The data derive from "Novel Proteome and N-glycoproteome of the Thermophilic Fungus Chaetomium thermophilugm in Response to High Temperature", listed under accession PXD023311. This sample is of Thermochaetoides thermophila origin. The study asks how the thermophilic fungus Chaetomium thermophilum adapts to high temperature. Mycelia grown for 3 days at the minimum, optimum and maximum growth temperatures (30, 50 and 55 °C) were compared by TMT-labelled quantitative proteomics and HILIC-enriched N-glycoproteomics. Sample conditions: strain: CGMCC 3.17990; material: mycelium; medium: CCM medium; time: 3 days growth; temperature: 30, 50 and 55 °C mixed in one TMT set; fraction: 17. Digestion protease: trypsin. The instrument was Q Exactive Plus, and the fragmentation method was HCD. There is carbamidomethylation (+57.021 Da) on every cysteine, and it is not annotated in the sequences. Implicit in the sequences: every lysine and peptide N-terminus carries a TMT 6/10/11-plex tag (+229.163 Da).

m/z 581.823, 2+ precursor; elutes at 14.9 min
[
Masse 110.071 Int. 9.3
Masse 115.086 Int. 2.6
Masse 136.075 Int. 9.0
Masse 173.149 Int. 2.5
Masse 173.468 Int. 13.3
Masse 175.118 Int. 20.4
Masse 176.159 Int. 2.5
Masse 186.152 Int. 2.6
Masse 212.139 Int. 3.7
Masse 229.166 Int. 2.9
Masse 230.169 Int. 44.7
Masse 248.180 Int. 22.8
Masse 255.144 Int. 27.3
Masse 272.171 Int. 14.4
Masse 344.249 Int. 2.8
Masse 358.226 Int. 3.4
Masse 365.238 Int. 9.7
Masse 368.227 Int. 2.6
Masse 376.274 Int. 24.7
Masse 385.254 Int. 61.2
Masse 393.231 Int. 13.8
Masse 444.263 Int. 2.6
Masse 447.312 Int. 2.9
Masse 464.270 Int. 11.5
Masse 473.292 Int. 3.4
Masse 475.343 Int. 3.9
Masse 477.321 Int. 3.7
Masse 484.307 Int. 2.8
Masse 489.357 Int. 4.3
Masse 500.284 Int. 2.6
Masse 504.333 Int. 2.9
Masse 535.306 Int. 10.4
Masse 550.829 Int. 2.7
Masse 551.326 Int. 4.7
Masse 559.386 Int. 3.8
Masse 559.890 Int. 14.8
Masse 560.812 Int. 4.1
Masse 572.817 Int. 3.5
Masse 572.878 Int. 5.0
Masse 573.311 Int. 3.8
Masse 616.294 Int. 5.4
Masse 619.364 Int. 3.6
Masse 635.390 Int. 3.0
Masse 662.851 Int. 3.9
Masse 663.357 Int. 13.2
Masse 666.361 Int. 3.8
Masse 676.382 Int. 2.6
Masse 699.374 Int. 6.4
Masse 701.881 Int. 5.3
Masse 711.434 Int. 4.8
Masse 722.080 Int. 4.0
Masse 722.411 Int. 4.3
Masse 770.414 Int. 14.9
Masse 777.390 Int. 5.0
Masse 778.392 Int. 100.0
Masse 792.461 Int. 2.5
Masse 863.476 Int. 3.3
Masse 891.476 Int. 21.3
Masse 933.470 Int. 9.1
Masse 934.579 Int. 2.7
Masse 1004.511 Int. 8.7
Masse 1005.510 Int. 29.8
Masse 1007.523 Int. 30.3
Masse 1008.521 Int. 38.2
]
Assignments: 778.392: b5, 385.254: y3, 230.169: whole tag, 255.144: y2-NH3, 891.476: b6, 175.118: y1, 770.414: y7, 272.171: y2, 393.231: b1, 464.270: b2, 535.306: b3, 365.238: a1, 136.075: imm(Y), 699.374: y6, 573.311: parent-NH3++, 572.817: parent-H2O++, 863.476: a6, 500.284: y4, 368.227: y3-NH3
Putative IDs: {"YAAQDLPR": 0.99}
Modifications: only the fixed ones
Theoretical neutral mass: 1161.6345 Da
Explained intensity: 53%
Bond coverage: 7 of 7
Protein: Glutamate decarboxylase (CTHT_0015750, G0S226)
Location: 42-49
Protein's organism: Chaetomium thermophilum
Precursor neutral mass: 1161.631 Da
Order taken from the database: none